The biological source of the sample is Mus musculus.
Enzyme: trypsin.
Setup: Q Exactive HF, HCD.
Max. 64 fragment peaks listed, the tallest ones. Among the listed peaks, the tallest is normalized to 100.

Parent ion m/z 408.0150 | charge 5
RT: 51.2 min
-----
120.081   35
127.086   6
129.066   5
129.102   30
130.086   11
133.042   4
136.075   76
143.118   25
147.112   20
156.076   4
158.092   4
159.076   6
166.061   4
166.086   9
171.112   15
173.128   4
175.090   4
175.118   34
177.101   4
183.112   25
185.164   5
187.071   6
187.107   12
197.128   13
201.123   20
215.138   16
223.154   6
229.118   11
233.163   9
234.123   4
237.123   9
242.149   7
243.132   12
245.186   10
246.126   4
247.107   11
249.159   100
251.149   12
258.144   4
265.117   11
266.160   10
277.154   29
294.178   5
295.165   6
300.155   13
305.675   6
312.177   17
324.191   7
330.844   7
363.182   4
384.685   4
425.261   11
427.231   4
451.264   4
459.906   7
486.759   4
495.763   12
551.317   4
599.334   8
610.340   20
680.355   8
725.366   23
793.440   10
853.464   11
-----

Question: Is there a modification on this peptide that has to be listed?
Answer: Yes. To report: deamidation on N12.

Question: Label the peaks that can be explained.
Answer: 175.118 [y1] | 312.177 [y2] | 425.261 [y3] | 610.340 [y5] | 305.675 [y5^2+] | 725.366 [y6] | 363.182 [y6^2+] | 853.464 [y7] | 427.231 [y7^2+] | 495.763 [y8^2+] | 330.844 [y8^3+] | 229.118 [b2] | 158.092 [y1-NH3] | 324.191 [b3-H2O] | 201.123 [a2] | 300.155 [LEG internal] | 136.075 [Y immonium]

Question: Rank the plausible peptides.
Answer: EVLEGLEYLHKN[+0.9840]GQIHR
Confidence: 99%
Runners-up: nothing close